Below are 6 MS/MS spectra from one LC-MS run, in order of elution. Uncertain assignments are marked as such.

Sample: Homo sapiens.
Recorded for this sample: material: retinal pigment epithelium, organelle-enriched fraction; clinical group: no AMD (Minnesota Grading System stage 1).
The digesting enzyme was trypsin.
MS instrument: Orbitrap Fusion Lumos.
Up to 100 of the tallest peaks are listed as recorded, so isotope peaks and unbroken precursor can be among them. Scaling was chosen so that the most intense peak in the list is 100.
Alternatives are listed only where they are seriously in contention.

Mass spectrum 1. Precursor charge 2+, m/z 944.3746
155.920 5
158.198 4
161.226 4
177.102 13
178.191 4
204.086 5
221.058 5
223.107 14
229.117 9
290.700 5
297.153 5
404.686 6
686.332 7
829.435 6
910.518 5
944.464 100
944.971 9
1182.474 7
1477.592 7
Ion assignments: 223.107: y2, 229.117: b2, 686.332: b6, 1477.592: b13
ID: VEAKEESEESDEDMGFG, probability 90%
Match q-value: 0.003

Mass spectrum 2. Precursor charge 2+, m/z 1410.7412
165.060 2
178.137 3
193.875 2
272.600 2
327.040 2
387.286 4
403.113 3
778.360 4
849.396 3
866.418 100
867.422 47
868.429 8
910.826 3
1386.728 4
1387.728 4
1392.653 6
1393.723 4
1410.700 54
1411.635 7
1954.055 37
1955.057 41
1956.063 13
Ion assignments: nothing assigned
ID: no peptide assigned

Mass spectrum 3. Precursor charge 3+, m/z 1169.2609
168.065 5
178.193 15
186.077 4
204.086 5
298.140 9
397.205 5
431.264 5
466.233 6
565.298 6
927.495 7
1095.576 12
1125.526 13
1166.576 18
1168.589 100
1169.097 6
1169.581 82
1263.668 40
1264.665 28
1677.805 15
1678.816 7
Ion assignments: 298.140: int PAE, 397.205: int EVPA, 565.298: int PAPAEV, 927.495: y11, 1095.576: y13, 1125.526: b10, 1263.668: y15, 1264.665: y15 isotope, 1677.805: b16, 1678.816: b16 isotope
ID: ASNDQRPQEVPAEALAPAPAEVPAPAPAAASASGPAK with an M+1 precursor, probability 60%

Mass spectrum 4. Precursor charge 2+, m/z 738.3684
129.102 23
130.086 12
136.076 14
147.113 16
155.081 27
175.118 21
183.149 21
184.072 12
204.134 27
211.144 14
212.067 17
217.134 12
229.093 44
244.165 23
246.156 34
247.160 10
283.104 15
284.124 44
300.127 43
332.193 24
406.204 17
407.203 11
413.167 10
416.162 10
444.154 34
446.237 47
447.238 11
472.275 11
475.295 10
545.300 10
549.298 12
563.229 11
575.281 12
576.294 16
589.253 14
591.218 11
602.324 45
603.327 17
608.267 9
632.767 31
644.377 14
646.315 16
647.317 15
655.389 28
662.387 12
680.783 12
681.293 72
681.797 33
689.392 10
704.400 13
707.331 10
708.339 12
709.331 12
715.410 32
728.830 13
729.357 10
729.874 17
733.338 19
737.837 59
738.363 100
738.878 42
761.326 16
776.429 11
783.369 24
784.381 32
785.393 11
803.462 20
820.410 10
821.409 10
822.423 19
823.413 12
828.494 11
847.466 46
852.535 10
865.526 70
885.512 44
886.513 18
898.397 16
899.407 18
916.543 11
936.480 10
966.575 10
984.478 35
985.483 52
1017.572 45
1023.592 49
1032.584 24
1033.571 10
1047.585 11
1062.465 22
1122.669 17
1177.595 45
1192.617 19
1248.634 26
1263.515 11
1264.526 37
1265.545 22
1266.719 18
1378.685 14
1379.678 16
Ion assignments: 129.102: y1-H2O, 130.086: y1-NH3, 147.113: y1, 155.081: b2, 204.134: y2, 284.124: b3, 300.127: int NGAG, 332.193: y4, 416.162: a4, 444.154: b4, 446.237: y5, 447.238: y5 isotope, 545.300: y6, 563.229: a5, 591.218: b5, 602.324: y7, 603.327: y7 isotope, 715.410: y8, 729.357: precursor-H2O 2+, 733.338: a7, 738.363: precursor 2+, 761.326: b7, 828.494: y9, 885.512: y10, 886.513: y10 isotope, 1032.584: y11, 1192.617: y12, 1378.685: y14, 1379.678: y14 isotope
ID: PGEC(+57.02)FGLLGVNGAGK, probability 99%
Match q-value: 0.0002

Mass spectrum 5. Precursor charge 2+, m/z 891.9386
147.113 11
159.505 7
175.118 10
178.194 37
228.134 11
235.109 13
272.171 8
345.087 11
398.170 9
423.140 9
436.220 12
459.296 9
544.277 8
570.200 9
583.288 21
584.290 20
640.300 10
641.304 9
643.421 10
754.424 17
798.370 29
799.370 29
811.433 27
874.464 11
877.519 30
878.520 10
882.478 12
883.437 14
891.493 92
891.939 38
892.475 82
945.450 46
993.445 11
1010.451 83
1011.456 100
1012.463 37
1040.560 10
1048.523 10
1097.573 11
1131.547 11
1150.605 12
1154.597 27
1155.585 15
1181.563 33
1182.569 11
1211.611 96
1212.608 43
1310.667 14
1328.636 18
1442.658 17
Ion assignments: 175.118: y1, 228.134: int GGL, 272.171: y2, 398.170: b5-H2O, 754.424: y8, 811.433: y9, 882.478: y10, 883.437: precursor-NH3 2+, 891.939: precursor 2+, 1011.456: b14-H2O, 1012.463: b14-H2O isotope, 1040.560: y12, 1097.573: y13, 1154.597: y14, 1211.611: y15, 1212.608: y15 isotope, 1310.667: y16
ID: PSSGSGVGGGGTAGPGTGGLPR, probability 90%
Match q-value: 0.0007

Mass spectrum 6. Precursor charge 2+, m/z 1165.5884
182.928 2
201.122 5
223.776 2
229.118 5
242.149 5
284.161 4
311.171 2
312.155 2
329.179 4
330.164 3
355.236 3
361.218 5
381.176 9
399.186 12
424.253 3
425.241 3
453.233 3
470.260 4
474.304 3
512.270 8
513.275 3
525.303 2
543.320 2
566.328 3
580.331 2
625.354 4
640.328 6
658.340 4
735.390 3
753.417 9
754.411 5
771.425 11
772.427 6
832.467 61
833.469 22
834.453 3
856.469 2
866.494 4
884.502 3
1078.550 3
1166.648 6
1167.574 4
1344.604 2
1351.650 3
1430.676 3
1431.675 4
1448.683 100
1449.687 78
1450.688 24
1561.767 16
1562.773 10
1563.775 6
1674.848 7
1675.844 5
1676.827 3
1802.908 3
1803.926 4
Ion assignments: nothing assigned
ID: unknown